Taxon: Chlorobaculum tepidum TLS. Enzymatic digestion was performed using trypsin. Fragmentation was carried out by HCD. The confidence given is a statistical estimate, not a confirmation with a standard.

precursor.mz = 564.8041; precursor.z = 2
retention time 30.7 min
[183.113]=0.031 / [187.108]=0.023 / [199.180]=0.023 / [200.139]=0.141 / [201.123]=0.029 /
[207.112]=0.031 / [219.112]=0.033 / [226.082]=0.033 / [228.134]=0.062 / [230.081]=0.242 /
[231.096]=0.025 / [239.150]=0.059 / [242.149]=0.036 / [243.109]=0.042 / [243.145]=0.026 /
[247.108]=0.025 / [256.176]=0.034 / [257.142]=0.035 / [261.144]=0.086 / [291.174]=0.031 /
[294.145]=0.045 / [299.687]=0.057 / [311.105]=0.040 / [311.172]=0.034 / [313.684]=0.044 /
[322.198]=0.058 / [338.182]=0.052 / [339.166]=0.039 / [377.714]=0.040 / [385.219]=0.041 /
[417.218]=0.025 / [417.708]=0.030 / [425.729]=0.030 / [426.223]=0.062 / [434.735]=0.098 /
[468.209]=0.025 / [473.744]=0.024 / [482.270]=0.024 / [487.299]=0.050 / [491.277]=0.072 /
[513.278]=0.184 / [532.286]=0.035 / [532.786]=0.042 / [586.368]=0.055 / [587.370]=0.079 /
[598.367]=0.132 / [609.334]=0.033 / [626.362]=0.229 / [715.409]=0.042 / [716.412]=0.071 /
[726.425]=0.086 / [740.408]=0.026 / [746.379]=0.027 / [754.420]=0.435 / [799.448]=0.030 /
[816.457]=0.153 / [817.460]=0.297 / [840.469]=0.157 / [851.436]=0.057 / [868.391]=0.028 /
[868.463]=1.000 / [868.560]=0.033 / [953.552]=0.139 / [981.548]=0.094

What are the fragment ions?
| m/z | ion |
|---|---|
| 261.144 | y2 +IE |
| 256.176 | b2 +VR |
| 385.219 | b3 +E |
| 513.278 | b4 +Q |
| 257.142 | b4(2+) |
| 626.362 | b5 +L |
| 313.684 | b5(2+) |
| 754.420 | b6 +Q |
| 377.714 | b6(2+) |
| 868.463 | b7 +N |
| 434.735 | b7(2+) |
| 981.548 | b8 +I |
| 491.277 | b8(2+) |
| 239.150 | b2-17 |
| 609.334 | b5-17 |
| 851.436 | b7-17 |
| 425.729 | b7-18(2+) |
| 426.223 | b7-17(2+) |
| 482.270 | b8-18(2+) |
| 598.367 | a5 |
| 726.425 | a6 |
| 840.469 | a7 |
| 953.552 | a8 |
| 200.139 | NI-28 internal |
| 228.134 | NI internal |
| 242.149 | QL internal |
| 243.109 | QN internal |

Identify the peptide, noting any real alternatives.
  VREQLQNIE [0.99]
Probable co-eluting peptide: YM(+15.99)TEVLQAR (2+), giving b2 311.105, y4 487.299, y5 586.368, y6 715.409, y7 816.457